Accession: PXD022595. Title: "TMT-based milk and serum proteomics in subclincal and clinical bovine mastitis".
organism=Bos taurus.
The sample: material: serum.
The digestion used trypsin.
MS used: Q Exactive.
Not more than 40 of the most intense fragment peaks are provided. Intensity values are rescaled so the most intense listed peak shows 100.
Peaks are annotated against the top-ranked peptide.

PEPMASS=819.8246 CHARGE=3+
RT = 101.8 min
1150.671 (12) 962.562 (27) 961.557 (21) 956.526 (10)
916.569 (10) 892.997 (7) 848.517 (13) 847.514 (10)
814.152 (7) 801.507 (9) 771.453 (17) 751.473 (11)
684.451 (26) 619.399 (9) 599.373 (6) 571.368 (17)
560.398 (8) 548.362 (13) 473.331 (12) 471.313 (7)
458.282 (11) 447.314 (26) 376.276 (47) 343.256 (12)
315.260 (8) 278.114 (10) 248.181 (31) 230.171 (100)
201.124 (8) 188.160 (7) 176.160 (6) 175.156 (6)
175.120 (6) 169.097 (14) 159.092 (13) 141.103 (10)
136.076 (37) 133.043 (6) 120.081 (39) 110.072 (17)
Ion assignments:
mz,ion
376.276,y1 +K(tmt)
447.314,y2 +A
560.398,y3 +L
916.569,y6 +NEL
751.473,y9++ +K(tmt)LN(deam)
343.256,b1 +(tmt)-L
471.313,b2 +Q
599.373,b3 +Q
956.526,b6 +LED
771.453,b9++ +K(tmt)LN(deam)
892.997,b11++ +NE
315.260,a1
814.152,precursor-NH3+++
230.171,cleaved tag
Likeliest peptide: (tmt)-LQQLEDK(tmt)LN(deam)NELLAK(tmt), probability 98%
Elemental formula: C101[13C]12H192N23[15N]3O33 | Calculated monoisotopic mass: 2456.4459 Da | Cleavages seen: 9 of 14 | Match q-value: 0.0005 | Taxon: Bos taurus | Neutral mass: 2456.452 Da